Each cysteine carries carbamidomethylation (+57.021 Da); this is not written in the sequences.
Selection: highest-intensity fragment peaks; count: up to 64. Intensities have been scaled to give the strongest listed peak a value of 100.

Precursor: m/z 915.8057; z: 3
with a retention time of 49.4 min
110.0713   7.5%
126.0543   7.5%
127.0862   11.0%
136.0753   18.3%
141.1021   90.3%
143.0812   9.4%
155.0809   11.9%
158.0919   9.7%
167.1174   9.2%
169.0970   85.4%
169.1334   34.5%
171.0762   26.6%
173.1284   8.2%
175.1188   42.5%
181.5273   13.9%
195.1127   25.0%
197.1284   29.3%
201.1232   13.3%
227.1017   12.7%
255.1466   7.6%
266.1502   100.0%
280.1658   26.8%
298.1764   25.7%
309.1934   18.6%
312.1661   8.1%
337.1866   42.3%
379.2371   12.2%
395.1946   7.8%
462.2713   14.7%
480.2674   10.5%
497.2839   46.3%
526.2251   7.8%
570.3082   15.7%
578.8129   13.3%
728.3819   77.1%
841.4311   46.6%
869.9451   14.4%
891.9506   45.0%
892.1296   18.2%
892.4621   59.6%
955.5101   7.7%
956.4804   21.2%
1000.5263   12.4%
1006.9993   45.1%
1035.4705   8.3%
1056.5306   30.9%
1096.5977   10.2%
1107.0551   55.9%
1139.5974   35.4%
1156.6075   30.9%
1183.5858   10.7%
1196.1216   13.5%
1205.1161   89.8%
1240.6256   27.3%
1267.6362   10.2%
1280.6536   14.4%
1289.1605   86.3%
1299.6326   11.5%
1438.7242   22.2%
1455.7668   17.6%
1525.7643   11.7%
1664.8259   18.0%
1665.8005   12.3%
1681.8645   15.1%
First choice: APPAPVTVTETPEPAMPSGVYRPPGAR
Match confidence: very high, 99%
Next best: -
Chemical formula: C122H193N33O37S
Calculated monoisotopic mass: 2744.3956 Da
Mass error: -0.1 ppm
Intensity explained: 82%
Backbone bonds with an ion: 14 of 26
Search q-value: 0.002
Observed mass: 2744.395 Da
Cleavage: one end was not made by the enzyme
Order taken from the database: P5-V6, P12-E13, P14-M16, P17-R22, P23-A26
Peak identities: 127.0862 [int PG-CO], 136.0753 [imm(Y)], 141.1021 [a_2], 155.0809 [int PG], 158.0919 [y_1-NH3], 167.1174 [int PP-CO], 169.0970 [b_2], 169.1334 [int PV-CO], 173.1284 [int VT-CO], 175.1188 [y_1], 195.1127 [int PP], 197.1284 [int PV], 201.1232 [int VT], 227.1017 [int PE], 266.1502 [b_3], 280.1658 [int PVT-H2O], 298.1764 [int PVT], 309.1934 [a_4], 337.1866 [b_4], 395.1946 [int PEPA], 462.2713 [int PPAPV], 497.2839 [y_5], 570.3082 [y_11-NH3^2+], 578.8129 [y_11^2+], 728.3819 [y_14^2+], 841.4311 [y_16^2+], 891.9506 [y_17^2+], 892.1296 [y_26^3+], 955.5101 [y_9-NH3], 956.4804 [y_18^2+], 1006.9993 [y_19^2+], 1056.5306 [y_20^2+], 1107.0551 [y_21^2+], 1139.5974 [y_11-NH3], 1196.1216 [y_23-H2O^2+], 1205.1161 [y_23^2+], 1240.6256 [y_24^2+], 1280.6536 [y_25-NH3^2+], 1289.1605 [y_25^2+], 1438.7242 [y_14-NH3], 1455.7668 [y_14], 1664.8259 [y_16-NH3], 1681.8645 [y_16]

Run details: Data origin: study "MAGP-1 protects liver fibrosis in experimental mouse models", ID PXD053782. Material from Mus musculus was analysed. Experimental condition: material: liver extracellular matrix scaffold; genotype: wild type (Mfap2+/+ littermate); treatment: carbon tetrachloride (CCl4) injection; time: 8 weeks of CCl4; extract: decellularized insoluble matrix, in-solution digest. The protease here was trypsin. Acquired on LTQ Orbitrap Elite with HCD.